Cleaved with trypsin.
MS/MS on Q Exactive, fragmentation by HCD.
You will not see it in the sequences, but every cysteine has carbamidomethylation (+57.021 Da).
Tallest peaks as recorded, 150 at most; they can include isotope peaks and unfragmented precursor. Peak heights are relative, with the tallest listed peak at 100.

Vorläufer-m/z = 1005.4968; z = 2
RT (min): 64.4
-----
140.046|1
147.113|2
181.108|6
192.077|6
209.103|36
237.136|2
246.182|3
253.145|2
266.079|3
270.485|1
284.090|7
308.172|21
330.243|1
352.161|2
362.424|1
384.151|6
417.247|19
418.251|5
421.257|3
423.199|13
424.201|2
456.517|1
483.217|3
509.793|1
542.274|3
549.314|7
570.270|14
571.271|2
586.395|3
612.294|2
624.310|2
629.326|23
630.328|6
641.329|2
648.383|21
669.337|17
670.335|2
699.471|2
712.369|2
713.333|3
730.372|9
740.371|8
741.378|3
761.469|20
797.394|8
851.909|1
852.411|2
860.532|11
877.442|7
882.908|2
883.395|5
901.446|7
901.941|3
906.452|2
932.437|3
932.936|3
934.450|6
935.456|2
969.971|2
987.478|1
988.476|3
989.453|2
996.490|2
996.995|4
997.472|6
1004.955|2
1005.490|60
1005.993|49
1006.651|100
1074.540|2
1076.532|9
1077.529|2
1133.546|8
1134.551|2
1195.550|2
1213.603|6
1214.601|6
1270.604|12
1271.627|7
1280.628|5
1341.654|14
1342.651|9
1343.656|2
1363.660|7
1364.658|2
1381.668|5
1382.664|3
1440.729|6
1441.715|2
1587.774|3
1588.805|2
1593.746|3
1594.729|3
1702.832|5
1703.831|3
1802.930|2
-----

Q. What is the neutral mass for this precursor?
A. Result 2008.979 Da; calc: (m/z − 1.00728) × 2.

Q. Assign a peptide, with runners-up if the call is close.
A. AHVDFVAGHAQFTPDGNVK
ID confidence: very strong, 99%

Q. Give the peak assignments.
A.
ion	m/z
precursor^2+	1005.490
precursor^2+ iso1	1005.993
b(2)	209.103
y(6)	629.326
b(3)	308.172
y(4)	417.247
b(6)	669.337
b(5)	570.270
y(13)	1341.654
b(4)	423.199
y(12)	1270.604
y(13) iso1	1342.651
y(7)	730.372
y(10)	1076.532
b(8)	797.394
b(7)	740.371
b(11)	1133.546
y(8)	877.442
b(13)-H2O	1363.660
y(17)^2+	901.446
y(11)	1213.603
a(2)	181.108
internal PDGN	384.151
y(6) iso1	630.328
b(9)	934.450
y(11) iso1	1214.601
y(14)	1440.729
b(12)	1280.628
b(13)	1381.668
y(4) iso1	418.251
y(16)	1702.832
precursor-NH3^2+	996.995
y(15)	1587.774
a(5)	542.274
b(15)	1593.746
b(13) iso1	1382.664
b(18)^2+ iso1	932.936
internal PDGNV	483.217
b(18)^2+	932.437
y(16) iso1	1703.831
b(7) iso1	741.378
y(2)	246.182
y(17)^2+ iso1	901.941
y(9)-NH3	988.476
b(11) iso1	1134.551
y(6)-NH3	612.294
y(13) iso2	1343.656
b(4) iso1	424.201
y(16)^2+ iso1	852.411
internal HVD	352.161
y(10) iso1	1077.529
b(5) iso1	571.271
b(13)-H2O iso1	1364.658
b(6) iso1	670.335
y(18)^2+	969.971
a(9)	906.452
precursor-H2O^2+	996.490
b(9) iso1	935.456
y(7)-H2O	712.369
y(1)	147.113
b(17)^2+	882.908
internal HV	237.136
b(10)-H2O	987.478
y(16)^2+	851.909

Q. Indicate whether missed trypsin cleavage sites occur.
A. Zero.

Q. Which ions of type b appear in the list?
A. b2, b3, b4, b5, b6, b7, b8, b9, b11, b12, b13, b15, b17 and b18.

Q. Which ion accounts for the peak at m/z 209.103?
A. Peak m/z 209.103 -> b(2): the first 2 residues (AH), charge 1+.

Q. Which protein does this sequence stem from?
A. Glutathione reductase (NEMVEDRAFT_v1g164144, A7RYC0), residues 107 to 125.